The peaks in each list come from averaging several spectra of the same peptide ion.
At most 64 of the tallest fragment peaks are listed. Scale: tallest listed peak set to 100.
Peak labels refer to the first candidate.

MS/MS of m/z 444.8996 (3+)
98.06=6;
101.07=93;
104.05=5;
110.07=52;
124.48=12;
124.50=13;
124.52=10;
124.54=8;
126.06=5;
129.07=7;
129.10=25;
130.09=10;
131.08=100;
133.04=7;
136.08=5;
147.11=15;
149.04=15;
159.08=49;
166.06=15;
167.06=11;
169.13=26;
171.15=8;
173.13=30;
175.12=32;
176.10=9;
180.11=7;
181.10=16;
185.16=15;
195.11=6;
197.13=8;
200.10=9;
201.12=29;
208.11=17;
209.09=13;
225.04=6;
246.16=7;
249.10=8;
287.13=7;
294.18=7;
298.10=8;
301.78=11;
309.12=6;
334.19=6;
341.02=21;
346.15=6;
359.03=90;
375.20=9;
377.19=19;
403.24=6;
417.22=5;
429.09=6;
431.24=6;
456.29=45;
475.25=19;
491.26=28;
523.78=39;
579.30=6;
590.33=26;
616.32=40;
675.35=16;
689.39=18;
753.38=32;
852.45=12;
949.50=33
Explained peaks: 101.07: imm Q, 110.07: imm H, 131.08: a2, 133.04: imm C(cam), 159.08: b2, 175.12: y1, 246.16: y2, 287.13: b3, 294.18: int(PPV), 334.19: int(PVH), 377.19: y6^2, 431.24: int(PPVH), 456.29: y4, 475.25: y8^2, 523.78: y9^2, 579.30: y10-17^2, 616.32: y5, 753.38: y6, 852.45: y7, 949.50: y8
Proposed peptides: {"SAQPPVHC(cam)PLAR": "secure"}
Chemical formula: C57H93N19O16S | Bonds covered: 9 of 11 | Source protein: Glucans biosynthesis protein D (mdoD, P40120) | Protein's organism: Escherichia coli

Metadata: Species: Escherichia coli. Frag. method: HCD.